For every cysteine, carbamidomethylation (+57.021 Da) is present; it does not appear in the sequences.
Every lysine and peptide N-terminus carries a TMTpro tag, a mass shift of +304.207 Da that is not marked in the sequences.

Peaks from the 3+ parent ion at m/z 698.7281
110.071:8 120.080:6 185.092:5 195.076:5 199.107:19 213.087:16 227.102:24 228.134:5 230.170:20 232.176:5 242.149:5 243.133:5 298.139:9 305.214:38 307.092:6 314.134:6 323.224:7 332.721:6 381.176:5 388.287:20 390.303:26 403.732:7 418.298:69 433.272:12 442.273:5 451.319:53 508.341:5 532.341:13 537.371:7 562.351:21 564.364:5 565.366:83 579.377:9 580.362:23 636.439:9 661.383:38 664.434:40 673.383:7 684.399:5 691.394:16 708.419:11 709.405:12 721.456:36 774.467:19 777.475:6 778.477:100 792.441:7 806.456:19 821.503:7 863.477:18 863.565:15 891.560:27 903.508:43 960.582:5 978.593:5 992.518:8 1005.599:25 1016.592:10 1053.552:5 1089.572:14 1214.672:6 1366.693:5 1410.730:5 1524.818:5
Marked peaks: 451.319 [y1 +K], 580.362 [y2 +E], 709.405 [y3 +E], 792.441 [y4 +T(-h2o)], 863.477 [y5 +A], 992.518 [y6 +E], 1089.572 [y7 +P], 418.298 [b1 +I], 565.366 [b2 +F], 664.434 [b3 +V], 721.456 [b4 +G], 778.477 [b5 +G], 891.560 [b6 +L], 1005.599 [b7 +N], 562.351 [y2-H2O], 691.394 [y3-H2O], 1214.672 [b9-NH3], 390.303 [a1], 537.371 [a2], 636.439 [a3], 863.565 [a6], 185.092 [internal T(-h2o)E-CO], 195.076 [internal T(-h2o)E-H2O], 199.107 [internal PE-CO], 213.087 [internal T(-h2o)E], 227.102 [internal PE], 228.134 [internal LN], 298.139 [internal PEA], 381.176 [internal PEAT(-h2o)], 120.080 [Imm-F], 305.214 [intact tag]
First choice: IFVGGLNPEAT(-h2o)EEK [tentative, 50%]; else IFVGGLNPEATE(-h2o)EK [tentative, 40%]; else none of these [doubtful, 10%]
Same sequence; the site is what is uncertain.
Protein: Heterogeneous nuclear ribonucleoprotein A/B (Hnrnpab, Q99020) | Neutral mass: 2093.162 Da

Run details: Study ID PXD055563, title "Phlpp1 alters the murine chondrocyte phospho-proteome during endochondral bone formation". The analysed material came from Mus musculus. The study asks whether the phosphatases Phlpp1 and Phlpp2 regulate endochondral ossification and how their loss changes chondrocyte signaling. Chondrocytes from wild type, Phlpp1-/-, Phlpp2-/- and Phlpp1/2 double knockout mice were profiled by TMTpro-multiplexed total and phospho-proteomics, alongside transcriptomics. Conditions of this sample: material: chondrocytes; extract: total protein (unenriched); fraction: 10. Protein cleavage by trypsin. Tandem mass spectra were obtained on Orbitrap Fusion Lumos.